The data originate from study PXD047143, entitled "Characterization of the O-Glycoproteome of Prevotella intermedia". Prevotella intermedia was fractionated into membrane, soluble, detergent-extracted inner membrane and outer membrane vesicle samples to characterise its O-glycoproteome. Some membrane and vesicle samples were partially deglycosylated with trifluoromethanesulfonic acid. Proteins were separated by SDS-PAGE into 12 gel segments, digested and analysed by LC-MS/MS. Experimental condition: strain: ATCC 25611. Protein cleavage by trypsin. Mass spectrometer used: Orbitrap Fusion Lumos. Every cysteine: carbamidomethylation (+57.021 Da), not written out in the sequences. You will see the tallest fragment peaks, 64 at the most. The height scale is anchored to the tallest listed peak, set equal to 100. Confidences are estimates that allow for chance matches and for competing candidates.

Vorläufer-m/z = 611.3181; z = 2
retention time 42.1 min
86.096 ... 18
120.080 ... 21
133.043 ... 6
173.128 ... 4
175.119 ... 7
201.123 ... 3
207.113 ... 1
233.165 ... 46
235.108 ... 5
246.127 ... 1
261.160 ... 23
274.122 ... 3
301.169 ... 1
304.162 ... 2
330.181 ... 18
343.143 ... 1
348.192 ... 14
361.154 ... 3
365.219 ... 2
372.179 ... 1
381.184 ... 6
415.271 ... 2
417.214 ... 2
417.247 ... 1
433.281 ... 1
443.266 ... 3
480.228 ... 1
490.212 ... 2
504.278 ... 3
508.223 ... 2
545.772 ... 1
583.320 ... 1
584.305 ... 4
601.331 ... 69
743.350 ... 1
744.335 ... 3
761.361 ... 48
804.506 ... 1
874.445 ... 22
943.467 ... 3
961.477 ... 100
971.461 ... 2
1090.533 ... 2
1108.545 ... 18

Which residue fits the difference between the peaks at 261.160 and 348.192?
That is a gap of 87.032, so it matches serine (S) (residue mass 87.032).

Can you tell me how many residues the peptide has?
Peptide length = 10 residues.

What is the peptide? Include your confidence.
IFSLCPSLER
Certainty: 0.99

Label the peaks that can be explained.
175.119 = y1, 304.162 = y2, 417.247 = y3, 504.278 = y4, 601.331 = y5, 301.169 = y5^2, 761.361 = y6, 381.184 = y6^2, 874.445 = y7, 961.477 = y8, 1108.545 = y9, 261.160 = b2, 348.192 = b3, 583.320 = y5-18, 584.305 = y5-17, 743.350 = y6-18, 744.335 = y6-17, 372.179 = y6-18^2, 943.467 = y8-18, 1090.533 = y9-18, 545.772 = y9-18^2, 330.181 = b3-18, 443.266 = b4-18, 233.165 = a2, 173.128 = int SL-28, 201.123 = int SL, 207.113 = int FS-28, 235.108 = int FS, 246.127 = int LC-28, 274.122 = int LC, 343.143 = int SLC-18, 361.154 = int SLC, 508.223 = int FSLC, 86.096 = imm L/I, 120.080 = imm F, 133.043 = imm C(cam)

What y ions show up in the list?
y1, y2, y3, y4, y5, y6, y7, y8 and y9.

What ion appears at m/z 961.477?
Peak m/z 961.477 -> y8: the last 8 residues (SLCPSLER), charge 1+.

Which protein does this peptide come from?
Long-chain fatty acid--CoA ligase (CTI18_02570, A0A2G8IA38), residues 126 to 135; it is shared, with other genes numbering 12.

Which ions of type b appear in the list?
b2 and b3.